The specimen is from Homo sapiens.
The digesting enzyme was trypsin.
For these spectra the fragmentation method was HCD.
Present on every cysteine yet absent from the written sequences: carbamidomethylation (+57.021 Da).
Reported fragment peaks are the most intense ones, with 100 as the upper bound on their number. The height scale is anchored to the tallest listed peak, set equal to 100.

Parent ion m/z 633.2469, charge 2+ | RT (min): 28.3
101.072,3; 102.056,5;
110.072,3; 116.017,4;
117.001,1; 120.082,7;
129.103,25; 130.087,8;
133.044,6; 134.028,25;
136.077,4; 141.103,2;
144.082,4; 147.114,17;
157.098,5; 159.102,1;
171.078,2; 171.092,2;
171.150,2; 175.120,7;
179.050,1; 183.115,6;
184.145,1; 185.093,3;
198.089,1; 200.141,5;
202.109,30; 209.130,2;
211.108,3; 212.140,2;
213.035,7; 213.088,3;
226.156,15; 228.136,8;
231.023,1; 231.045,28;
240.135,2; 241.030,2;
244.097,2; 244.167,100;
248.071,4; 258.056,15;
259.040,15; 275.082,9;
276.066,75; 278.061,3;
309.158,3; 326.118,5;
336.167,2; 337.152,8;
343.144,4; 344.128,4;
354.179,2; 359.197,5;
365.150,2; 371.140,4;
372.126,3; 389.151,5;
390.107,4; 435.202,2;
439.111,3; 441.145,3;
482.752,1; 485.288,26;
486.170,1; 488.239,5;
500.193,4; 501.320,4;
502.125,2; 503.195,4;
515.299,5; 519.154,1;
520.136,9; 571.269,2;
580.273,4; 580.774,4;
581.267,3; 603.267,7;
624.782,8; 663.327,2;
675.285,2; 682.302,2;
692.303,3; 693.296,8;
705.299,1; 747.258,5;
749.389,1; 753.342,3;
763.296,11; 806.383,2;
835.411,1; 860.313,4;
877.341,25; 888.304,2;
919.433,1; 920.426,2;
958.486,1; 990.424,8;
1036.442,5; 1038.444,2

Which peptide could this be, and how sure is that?
CN(deam)INCDEDPK
P(correct): 0.99

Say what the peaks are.
102.056 (imm(E)); 129.103 (y1-18); 130.087 (y1-17); 133.044 (a1); 147.114 (y1); 185.093 (internal DP-28); 200.141 (internal IN-28); 213.088 (internal DP); 226.156 (y2-18); 228.136 (internal IN); 244.167 (y2); 248.071 (a2); 258.056 (b2-18); 259.040 (b2-17); 275.082 (internal NC); 276.066 (b2); 359.197 (y3); 371.140 (b3-18); 372.126 (b3-17); 389.151 (b3); 390.107 (internal NCD); 486.170 (b4-17); 488.239 (y4); 503.195 (b4); 519.154 (internal NCDE); 520.136 (internal CDED); 603.267 (y5); 763.296 (y6); 860.313 (y7-17); 877.341 (y7); 990.424 (y8)